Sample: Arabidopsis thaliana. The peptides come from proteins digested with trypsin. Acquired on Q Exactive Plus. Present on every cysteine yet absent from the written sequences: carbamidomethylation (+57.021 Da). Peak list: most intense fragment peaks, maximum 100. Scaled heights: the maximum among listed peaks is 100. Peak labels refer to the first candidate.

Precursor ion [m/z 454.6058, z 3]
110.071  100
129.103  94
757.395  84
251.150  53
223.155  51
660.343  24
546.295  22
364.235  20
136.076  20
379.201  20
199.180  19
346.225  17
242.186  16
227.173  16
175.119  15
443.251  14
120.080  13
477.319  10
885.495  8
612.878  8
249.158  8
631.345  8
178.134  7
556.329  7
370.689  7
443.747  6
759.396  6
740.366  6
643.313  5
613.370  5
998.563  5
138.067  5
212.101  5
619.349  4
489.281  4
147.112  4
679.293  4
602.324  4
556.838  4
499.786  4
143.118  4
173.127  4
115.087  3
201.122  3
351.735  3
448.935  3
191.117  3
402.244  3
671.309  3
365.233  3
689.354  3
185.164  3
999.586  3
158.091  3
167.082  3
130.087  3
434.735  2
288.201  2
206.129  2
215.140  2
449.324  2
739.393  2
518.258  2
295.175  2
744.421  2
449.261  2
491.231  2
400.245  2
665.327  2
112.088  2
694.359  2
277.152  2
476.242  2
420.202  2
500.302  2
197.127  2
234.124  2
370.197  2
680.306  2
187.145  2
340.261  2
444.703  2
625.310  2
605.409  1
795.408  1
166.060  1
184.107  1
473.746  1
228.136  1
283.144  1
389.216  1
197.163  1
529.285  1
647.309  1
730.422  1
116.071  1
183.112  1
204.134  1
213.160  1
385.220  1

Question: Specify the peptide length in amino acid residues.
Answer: The peptide is 12 residues long.

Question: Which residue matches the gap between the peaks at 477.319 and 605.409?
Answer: The interval measures 128.090 and matches lysine (K), residue mass 128.095.

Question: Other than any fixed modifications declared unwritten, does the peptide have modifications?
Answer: No modifications to list.

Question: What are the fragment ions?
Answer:
175.119	y1+ +R
288.201	y2+ +L
402.244	y3+ +N
489.281	y4+ +S
546.295	y5+ +G
660.343	y6+ +N
757.395	y7+ +P
379.201	y7++
885.495	y8+ +K
443.251	y8++
998.563	y9+ +L
499.786	y9++
556.329	y10++ +I
612.878	y11++ +L
251.150	b2+ +HL
364.235	b3+ +I
477.319	b4+ +L
605.409	b5+ +K
351.735	b6++ +P
158.091	y1-NH3+
385.220	y3-NH3+
643.313	y6-NH3+
739.393	y7-H2O+
740.366	y7-NH3+
370.197	y7-H2O++
370.689	y7-NH3++
434.735	y8-NH3++
346.225	b3-H2O+
400.245	b7-NH3++
529.285	b10-NH3++
223.155	a2+
449.324	a4+
448.935	precursor-NH3+++
184.107	internal PN-CO
199.180	internal LI-CO
212.101	internal PN
227.173	internal LI
228.136	internal NL
242.186	internal LK
340.261	internal LIL
110.071	Imm-H
112.088	Imm-R-NH3

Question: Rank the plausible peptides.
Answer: HLILKPNGSNLR
Reliability: 99%

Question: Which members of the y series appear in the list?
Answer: y1, y2, y3, y4, y5, y6, y7, y8, y9, y10 and y11.